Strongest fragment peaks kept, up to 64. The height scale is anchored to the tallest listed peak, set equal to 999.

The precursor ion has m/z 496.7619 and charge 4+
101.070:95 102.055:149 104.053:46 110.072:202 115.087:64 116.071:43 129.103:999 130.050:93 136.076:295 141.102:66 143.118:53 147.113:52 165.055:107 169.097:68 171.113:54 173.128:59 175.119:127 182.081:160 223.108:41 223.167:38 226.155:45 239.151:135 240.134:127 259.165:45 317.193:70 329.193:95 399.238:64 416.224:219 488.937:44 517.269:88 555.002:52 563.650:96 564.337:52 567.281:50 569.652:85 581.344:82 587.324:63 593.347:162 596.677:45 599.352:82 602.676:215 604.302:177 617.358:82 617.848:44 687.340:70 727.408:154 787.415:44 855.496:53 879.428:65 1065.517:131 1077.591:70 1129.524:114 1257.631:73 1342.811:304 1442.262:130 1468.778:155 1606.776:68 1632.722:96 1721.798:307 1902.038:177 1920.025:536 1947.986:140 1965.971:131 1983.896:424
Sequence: (ac)-SIRVTQKSYKM(ox)STSGPR
ID confidence: very strong
Mods: acetylation on the N-terminus and oxidation on M11; Molecular formula: C83H142N26O28S; Monoisotopic mass: 1983.0208 Da; Precursor error: -1.1 ppm; Share of listed intensity explained: 27%; Bonds covered: 12 of 16; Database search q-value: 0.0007; Protein's organism: Mus musculus; Order taken from the database: I2-R3, V4-T5, S8-Y9, G15-P16
What each peak is:
  136.076 Imm-Y
  416.224 y4
  604.302 y6
  727.408 b6
  102.055 a1
  175.119 y1
  1129.524 y10
  329.193 y3
  101.070 Imm-Q
  130.050 b1
  517.269 y5
  581.344 b5-18
  617.358 b10^2
  599.352 b5
  1257.631 y11
  687.340 y7-64
  879.428 y8
  399.238 b3
  855.496 b7
  104.053 Imm-M

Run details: The material is from Mus musculus. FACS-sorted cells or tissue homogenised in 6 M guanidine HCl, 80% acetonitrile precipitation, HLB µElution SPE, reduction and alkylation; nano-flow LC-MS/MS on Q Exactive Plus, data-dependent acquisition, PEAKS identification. These peptides were analyzed without prior protease digestion.